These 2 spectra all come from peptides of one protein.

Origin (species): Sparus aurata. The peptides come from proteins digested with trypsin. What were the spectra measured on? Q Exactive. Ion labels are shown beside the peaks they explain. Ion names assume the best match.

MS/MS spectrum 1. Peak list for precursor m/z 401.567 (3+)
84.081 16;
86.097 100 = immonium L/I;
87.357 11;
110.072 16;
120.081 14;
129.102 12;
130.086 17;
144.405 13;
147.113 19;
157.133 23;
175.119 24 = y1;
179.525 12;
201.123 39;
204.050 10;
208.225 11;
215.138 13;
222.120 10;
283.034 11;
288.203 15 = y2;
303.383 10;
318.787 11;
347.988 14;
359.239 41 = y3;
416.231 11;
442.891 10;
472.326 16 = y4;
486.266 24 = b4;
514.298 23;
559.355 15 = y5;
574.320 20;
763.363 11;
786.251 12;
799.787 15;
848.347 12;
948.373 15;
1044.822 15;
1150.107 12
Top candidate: SRLEASSLALR 0.99

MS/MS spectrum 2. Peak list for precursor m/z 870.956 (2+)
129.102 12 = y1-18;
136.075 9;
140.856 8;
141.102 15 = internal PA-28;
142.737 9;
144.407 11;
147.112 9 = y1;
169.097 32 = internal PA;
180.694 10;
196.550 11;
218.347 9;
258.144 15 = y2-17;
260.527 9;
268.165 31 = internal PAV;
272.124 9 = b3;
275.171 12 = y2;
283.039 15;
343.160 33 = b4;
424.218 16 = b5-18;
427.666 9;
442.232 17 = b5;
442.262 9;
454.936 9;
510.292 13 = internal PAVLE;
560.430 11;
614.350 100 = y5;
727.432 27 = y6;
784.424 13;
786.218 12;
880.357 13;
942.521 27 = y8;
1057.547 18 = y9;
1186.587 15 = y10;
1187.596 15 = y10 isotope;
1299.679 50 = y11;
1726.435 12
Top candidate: SSPAVLEDSQLPLEQK 0.99

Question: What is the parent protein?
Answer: IQ motif containing GTPase activating protein 2 (IQGAP2, A0A671TM12).